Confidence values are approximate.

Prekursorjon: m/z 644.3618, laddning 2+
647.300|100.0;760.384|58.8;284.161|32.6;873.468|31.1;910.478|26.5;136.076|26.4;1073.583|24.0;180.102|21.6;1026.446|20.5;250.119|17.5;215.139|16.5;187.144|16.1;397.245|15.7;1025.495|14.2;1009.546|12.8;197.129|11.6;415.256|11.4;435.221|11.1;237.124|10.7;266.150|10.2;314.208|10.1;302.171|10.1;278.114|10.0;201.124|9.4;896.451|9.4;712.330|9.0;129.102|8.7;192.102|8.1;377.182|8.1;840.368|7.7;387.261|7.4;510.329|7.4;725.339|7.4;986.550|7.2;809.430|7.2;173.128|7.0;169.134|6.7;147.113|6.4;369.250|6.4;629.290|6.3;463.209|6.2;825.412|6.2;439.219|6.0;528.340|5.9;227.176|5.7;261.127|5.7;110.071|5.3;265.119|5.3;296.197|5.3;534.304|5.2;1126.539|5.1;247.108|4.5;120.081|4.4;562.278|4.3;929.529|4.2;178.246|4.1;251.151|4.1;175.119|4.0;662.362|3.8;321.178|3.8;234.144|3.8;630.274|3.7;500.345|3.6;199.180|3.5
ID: LTSLILPDNSSK
Conf.: 0.99
Calculated monoisotopic mass: 1286.7082 Da; Precursor error: +0.7 ppm; Intensity explained: 58%; Residues whose order the peaks leave open: L1-T2, P7-D8
Fragment ions: 129.10 is y1-18, 147.11 is y1, 173.13 is SL-28 internal, 187.14 is a2, 197.13 is b2-18, 199.18 is LI-28 internal, 201.12 is SL internal, 215.14 is b2, 227.18 is LI internal, 234.14 is y2, 284.16 is b3-18, 296.20 is SLI-18 internal, 302.17 is b3, 314.21 is SLI internal, 321.18 is y3, 387.26 is a4, 397.25 is b4-18, 415.26 is b4, 435.22 is y4, 500.35 is a5, 510.33 is b5-18, 528.34 is b5, 629.29 is y6-18, 630.27 is y6-17, 647.30 is y6, 760.38 is y7, 873.47 is y8, 986.55 is y9, 1073.58 is y10
Likely co-fragmented peptide: YTEALSWYEK [z=2] - 265.12 is b2, 439.22 is y3, 712.33 is y5, 825.41 is y6, 896.45 is y7, 1025.50 is y8, 1126.54 is y9

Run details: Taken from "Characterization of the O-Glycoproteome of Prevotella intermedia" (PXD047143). The sample was obtained from Prevotella intermedia ATCC 25611 = DSM 20706. Experimental condition: strain: ATCC 25611. Digest: trypsin. Run on Orbitrap Fusion Lumos.